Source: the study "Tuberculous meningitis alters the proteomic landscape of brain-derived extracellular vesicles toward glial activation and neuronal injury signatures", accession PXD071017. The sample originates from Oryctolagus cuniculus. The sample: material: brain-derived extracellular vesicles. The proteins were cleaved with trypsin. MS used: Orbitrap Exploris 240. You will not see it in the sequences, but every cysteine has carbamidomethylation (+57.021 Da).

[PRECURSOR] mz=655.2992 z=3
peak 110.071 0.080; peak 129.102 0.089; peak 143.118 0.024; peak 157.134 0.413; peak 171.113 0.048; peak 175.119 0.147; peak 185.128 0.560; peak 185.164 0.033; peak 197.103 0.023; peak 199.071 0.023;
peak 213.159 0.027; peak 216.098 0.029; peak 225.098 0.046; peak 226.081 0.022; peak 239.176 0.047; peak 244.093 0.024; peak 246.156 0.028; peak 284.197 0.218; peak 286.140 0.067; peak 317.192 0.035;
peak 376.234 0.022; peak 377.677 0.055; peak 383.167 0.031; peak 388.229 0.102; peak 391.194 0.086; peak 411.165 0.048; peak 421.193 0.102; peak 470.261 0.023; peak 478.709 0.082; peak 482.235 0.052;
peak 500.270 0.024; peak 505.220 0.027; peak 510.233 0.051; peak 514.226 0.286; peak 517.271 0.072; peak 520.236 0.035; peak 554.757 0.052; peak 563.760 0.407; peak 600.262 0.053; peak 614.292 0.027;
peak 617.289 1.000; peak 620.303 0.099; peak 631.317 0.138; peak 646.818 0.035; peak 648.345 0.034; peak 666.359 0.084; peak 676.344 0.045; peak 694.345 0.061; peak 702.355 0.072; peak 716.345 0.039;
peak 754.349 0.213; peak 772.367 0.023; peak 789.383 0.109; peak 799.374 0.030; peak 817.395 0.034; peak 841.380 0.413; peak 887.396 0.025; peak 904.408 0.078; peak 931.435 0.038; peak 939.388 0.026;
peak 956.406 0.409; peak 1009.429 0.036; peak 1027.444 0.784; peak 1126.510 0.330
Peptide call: KIEESETNEDSANEAAAR (90%)
Elemental formula: C77H126N24O36; Calculated mass: 1962.8767 Da; Matched intensity: 13%; Bonds covered: 13 of 17; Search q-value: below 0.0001; Protein's organism: Oryctolagus cuniculus; Neutral mass: 1962.876 Da; Residues whose order the peaks leave open: K1-E4, S5-E6
Explained peaks:
peak 110.071 0.080 [?]; peak 129.102 0.089 [?]; peak 143.118 0.024 [?]; peak 157.134 0.413 [?]; peak 171.113 0.048 [?]; peak 175.119 0.147 [y1]; peak 185.128 0.560 [?]; peak 185.164 0.033 [?]; peak 197.103 0.023 [?]; peak 199.071 0.023 [?];
peak 213.159 0.027 [?]; peak 216.098 0.029 [?]; peak 225.098 0.046 [?]; peak 226.081 0.022 [?]; peak 239.176 0.047 [?]; peak 244.093 0.024 [?]; peak 246.156 0.028 [y2]; peak 284.197 0.218 [?]; peak 286.140 0.067 [?]; peak 317.192 0.035 [y3];
peak 376.234 0.022 [?]; peak 377.677 0.055 [?]; peak 383.167 0.031 [?]; peak 388.229 0.102 [y4]; peak 391.194 0.086 [?]; peak 411.165 0.048 [?]; peak 421.193 0.102 [?]; peak 470.261 0.023 [?]; peak 478.709 0.082 [?]; peak 482.235 0.052 [?];
peak 500.270 0.024 [b4]; peak 505.220 0.027 [?]; peak 510.233 0.051 [?]; peak 514.226 0.286 [?]; peak 517.271 0.072 [y5]; peak 520.236 0.035 [?]; peak 554.757 0.052 [?]; peak 563.760 0.407 [?]; peak 600.262 0.053 [?]; peak 614.292 0.027 [y6-NH3];
peak 617.289 1.000 [?]; peak 620.303 0.099 [?]; peak 631.317 0.138 [y6]; peak 646.818 0.035 [?]; peak 648.345 0.034 [?]; peak 666.359 0.084 [?]; peak 676.344 0.045 [?]; peak 694.345 0.061 [?]; peak 702.355 0.072 [y7]; peak 716.345 0.039 [b6];
peak 754.349 0.213 [?]; peak 772.367 0.023 [?]; peak 789.383 0.109 [y8]; peak 799.374 0.030 [b7-H2O]; peak 817.395 0.034 [b7]; peak 841.380 0.413 [?]; peak 887.396 0.025 [?]; peak 904.408 0.078 [y9]; peak 931.435 0.038 [b8]; peak 939.388 0.026 [?];
peak 956.406 0.409 [?]; peak 1009.429 0.036 [?]; peak 1027.444 0.784 [?]; peak 1126.510 0.330 [?]
Probably co-isolated: ALVADSHPESER [z=2] - 185.128: b2, 284.197: b3, 391.194: y3, 470.261: b5, 520.236: y4, 617.289: y5, 754.349: y6, 841.380: y7, 956.406: y8, 1027.444: y9, 1126.510: y10